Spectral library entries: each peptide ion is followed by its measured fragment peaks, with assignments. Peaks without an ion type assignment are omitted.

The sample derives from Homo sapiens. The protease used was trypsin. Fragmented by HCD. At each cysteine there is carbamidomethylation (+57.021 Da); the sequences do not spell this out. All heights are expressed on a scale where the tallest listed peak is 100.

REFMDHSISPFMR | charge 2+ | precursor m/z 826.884
ion 110.071: 4 (immonium H), ion 112.087: 1 (immonium R-NH3), ion 120.080: 1 (immonium F), ion 157.108: 6 (y1-H2O),
ion 158.092: 1 (y1-NH3), ion 175.119: 30 (y1), ion 225.097: 3 (int. HS), ion 245.127: 3 (int. PF),
ion 249.123: 1 (int. EF-CO), ion 253.092: 1 (int. DH), ion 269.123: 3 (b2-NH3), ion 277.117: 1 (int. EF),
ion 286.150: 1 (b2), ion 289.133: 2 (y2-NH3), ion 306.159: 3 (y2), ion 433.212: 1 (b3),
ion 533.252: 7 (y4-NH3), ion 543.244: 5 (b9-H2O(2+)), ion 550.282: 6 (y4), ion 552.251: 1 (b9(2+)),
ion 564.257: 3 (b4), ion 600.774: 1 (b10(2+)), ion 637.312: 6 (y5), ion 662.259: 12 (b5-NH3),
ion 674.309: 3 (b11(2+)), ion 679.285: 97 (b5), ion 733.374: 2 (y6-NH3), ion 739.830: 3 (b12(2+)),
ion 748.832: 5 (y12(2+)), ion 750.393: 3 (y6), ion 816.338: 4 (b6), ion 817.880: 58 (prec-H2O(2+)),
ion 818.376: 100 (prec-NH3(2+)), ion 837.427: 7 (y7), ion 903.370: 2 (b7), ion 956.475: 4 (y8-H2O),
ion 957.472: 5 (y8-NH3), ion 974.486: 93 (y8), ion 988.470: 3 (a8), ion 1016.456: 4 (b8),
ion 1071.514: 1 (y9-H2O), ion 1085.471: 4 (b9-H2O), ion 1089.514: 4 (y9), ion 1367.630: 5 (y11),
ion 1450.657: 4 (a12), ion 1460.640: 1 (b12-H2O), ion 1461.632: 2 (b12-NH3), ion 1478.653: 14 (b12),
ion 1496.677: 9 (y12)
ID confidence: confident